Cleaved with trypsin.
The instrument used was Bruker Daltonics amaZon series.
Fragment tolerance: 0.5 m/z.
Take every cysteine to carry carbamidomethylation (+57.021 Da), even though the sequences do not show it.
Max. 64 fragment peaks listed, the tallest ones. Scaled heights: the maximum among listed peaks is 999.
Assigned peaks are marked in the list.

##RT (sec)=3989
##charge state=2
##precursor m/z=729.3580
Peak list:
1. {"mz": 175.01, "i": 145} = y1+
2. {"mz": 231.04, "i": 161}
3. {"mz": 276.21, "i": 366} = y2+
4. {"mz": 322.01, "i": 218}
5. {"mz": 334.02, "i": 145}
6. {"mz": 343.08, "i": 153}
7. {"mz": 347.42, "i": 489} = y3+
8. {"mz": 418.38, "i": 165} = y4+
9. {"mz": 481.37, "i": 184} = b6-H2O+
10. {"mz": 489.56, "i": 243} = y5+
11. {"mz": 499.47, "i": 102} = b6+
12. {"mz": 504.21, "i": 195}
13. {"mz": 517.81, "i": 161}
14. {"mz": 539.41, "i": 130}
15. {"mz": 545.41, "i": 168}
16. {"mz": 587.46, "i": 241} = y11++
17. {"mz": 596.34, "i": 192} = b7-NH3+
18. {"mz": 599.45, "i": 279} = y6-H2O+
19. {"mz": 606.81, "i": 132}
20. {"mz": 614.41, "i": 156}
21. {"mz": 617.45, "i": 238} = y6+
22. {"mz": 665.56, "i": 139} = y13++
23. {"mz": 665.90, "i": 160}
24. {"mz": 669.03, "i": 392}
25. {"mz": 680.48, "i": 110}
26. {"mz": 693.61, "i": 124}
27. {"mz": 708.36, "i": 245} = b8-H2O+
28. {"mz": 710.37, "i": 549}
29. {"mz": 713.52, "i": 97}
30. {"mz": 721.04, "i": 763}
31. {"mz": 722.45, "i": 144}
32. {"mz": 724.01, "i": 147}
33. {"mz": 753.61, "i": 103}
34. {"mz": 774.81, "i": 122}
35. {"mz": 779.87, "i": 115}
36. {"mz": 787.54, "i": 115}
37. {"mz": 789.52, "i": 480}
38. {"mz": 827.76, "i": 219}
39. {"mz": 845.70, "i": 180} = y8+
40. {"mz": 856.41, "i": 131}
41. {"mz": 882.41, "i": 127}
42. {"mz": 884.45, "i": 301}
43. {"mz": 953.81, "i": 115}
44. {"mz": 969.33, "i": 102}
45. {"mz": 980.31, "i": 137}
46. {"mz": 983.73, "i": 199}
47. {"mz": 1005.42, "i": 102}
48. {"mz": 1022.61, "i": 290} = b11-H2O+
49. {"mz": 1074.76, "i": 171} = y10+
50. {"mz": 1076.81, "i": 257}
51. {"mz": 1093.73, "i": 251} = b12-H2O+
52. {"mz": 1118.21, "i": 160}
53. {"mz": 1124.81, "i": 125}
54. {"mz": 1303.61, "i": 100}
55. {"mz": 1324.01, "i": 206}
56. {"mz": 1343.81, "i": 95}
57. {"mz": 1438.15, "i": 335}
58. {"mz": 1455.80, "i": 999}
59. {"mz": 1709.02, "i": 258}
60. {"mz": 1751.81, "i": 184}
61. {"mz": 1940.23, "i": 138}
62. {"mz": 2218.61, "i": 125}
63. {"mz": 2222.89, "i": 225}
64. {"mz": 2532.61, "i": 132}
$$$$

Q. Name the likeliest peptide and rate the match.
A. {"AGVGVDNIDQAAATR": "99%"}

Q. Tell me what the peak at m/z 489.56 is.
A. m/z 489.56 = y5+; the last 5 residues (AAATR), charge 1+.

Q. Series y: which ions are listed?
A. y1, y2, y3, y4, y5, y6, y8, y10, y11 and y13.

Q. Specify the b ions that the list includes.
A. b6.

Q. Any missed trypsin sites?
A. Count: 0.